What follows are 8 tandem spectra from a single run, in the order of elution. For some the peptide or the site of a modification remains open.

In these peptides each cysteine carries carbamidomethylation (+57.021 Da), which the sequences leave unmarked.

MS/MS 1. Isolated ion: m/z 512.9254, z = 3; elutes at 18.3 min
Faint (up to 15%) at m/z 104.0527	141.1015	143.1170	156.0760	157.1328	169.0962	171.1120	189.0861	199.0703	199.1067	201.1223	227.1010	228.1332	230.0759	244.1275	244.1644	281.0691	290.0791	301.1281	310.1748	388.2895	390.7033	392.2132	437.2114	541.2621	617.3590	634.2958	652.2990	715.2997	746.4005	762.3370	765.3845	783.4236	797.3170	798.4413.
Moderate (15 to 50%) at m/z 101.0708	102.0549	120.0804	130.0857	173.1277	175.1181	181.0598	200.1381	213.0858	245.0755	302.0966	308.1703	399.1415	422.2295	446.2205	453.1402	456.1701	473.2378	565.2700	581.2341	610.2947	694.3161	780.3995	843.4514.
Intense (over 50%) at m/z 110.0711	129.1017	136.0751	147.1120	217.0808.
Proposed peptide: KCEYLPENDLKK (probable, 90%)
Error: -7.2 ppm
Ion assignments:
147.1120 → y1
388.2895 → y3
617.3590 → y5
746.4005 → y6
843.4514 → y7
422.2295 → y7++
581.2341 → b4
694.3161 → b5
129.1017 → y1-H2O
130.0857 → y1-NH3
453.1402 → CEY internal
456.1701 → PEND internal
102.0549 → E immonium
136.0751 → Y immonium

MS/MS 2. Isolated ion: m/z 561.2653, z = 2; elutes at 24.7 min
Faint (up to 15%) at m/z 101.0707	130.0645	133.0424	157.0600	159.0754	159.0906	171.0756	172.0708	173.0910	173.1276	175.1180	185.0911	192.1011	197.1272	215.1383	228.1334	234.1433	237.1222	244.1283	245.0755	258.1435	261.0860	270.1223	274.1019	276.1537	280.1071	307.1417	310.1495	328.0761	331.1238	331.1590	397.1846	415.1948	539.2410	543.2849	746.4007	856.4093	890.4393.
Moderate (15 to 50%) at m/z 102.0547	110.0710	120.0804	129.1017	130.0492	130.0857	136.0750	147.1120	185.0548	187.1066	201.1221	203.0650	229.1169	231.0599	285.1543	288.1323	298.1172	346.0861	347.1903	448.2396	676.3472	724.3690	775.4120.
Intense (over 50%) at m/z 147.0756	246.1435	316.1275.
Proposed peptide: unidentified

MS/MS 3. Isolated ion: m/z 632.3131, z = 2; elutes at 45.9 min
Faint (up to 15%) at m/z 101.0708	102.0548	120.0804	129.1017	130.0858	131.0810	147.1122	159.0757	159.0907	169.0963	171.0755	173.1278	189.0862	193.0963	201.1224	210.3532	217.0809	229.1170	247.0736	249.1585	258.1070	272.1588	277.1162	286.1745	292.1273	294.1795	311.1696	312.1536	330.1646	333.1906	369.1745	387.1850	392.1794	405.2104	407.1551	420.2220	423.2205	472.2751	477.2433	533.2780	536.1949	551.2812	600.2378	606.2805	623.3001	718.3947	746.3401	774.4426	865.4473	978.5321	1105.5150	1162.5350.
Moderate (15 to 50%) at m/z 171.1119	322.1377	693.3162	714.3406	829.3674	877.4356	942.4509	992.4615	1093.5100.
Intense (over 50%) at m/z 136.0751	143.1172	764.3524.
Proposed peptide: no confident match
Seems to contain ions of: TGYLDYQEFK, charge 2, m/z 632.30; its peaks: y1 147.1122, b2 159.0757, y2 294.1795, b3 322.1377, y3 423.2205, y4 551.2812, y5 714.3406, y6 829.3674, y7 942.4509, y8 1105.5150, y9 1162.5350

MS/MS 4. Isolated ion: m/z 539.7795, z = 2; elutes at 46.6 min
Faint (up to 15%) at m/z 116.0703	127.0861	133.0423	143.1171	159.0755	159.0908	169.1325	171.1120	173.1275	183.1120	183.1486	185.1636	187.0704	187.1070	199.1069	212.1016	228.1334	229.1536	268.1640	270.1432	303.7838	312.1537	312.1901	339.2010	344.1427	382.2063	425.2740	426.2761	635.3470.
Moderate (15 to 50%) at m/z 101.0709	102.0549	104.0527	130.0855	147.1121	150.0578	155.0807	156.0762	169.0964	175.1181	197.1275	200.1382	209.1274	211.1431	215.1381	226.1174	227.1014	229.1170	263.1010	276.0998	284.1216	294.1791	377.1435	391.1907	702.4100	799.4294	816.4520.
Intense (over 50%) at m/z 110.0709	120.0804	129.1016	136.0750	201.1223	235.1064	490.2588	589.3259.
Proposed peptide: DFNLVVSER (probable, 95%)
Error: -1.0 ppm
Ion assignments:
175.1181 → y1
391.1907 → y3
490.2588 → y4
589.3259 → y5
702.4100 → y6
816.4520 → y7
263.1010 → b2
377.1435 → b3
799.4294 → y7-NH3
235.1064 → a2
102.0549 → E immonium
120.0804 → F immonium

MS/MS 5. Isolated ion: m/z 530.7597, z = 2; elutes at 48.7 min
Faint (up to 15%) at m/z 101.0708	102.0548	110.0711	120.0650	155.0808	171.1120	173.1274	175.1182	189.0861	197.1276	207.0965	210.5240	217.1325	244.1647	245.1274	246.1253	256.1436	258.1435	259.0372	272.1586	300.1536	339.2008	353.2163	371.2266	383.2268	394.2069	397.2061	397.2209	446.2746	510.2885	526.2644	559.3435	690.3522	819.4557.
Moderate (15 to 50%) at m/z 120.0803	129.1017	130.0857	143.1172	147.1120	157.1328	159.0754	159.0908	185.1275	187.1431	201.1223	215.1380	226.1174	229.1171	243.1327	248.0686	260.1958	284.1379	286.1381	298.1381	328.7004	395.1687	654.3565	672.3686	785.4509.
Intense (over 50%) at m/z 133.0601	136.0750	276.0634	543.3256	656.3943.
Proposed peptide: DCIEPWLK (secure, 98%)
Error: -1.0 ppm
Ion assignments:
147.1120 → y1
260.1958 → y2
446.2746 → y3
543.3256 → y4
672.3686 → y5
785.4509 → y6
276.0634 → b2
129.1017 → y1-H2O
130.0857 → y1-NH3
654.3565 → y5-H2O
248.0686 → a2
397.2209 → PWL internal
526.2644 → IEPW internal
102.0548 → E immonium
159.0908 → W immonium

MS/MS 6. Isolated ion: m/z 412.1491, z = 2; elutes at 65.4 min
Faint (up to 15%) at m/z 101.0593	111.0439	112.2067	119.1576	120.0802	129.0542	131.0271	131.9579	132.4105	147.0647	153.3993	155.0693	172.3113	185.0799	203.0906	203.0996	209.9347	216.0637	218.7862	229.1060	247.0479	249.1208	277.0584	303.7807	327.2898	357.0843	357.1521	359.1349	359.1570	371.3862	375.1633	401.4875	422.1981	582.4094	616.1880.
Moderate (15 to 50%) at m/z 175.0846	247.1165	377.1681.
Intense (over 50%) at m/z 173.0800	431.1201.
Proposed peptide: unidentified

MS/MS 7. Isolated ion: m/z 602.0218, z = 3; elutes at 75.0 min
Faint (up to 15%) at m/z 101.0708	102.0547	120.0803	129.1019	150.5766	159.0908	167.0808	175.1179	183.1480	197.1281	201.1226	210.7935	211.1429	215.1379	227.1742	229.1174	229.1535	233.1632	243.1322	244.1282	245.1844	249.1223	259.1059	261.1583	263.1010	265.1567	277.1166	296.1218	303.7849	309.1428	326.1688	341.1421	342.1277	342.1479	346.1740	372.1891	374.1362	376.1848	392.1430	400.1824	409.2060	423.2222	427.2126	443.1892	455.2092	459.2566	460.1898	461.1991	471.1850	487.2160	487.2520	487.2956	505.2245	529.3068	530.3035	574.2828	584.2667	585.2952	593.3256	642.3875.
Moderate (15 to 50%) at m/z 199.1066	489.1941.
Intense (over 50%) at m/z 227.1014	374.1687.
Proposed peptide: no peptide assigned

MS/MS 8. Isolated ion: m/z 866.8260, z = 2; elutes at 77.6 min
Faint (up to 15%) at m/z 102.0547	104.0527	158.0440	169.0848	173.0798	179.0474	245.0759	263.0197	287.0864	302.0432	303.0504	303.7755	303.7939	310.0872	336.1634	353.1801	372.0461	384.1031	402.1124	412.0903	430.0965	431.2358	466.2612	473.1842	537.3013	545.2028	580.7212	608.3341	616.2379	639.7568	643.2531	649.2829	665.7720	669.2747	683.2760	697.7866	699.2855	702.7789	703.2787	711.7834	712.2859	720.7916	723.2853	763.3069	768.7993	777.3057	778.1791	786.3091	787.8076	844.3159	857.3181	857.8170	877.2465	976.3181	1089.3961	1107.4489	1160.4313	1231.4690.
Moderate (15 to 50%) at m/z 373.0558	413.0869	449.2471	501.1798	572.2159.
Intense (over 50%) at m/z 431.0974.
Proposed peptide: not identified

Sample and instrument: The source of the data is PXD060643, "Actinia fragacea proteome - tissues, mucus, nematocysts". The sample derives from Actinia fragacea. Recorded for this sample: extract: SDT buffer protein extract, trypsin digest. Proteins were cut into peptides with trypsin. Instrument and fragmentation method: Q Exactive HF, HCD.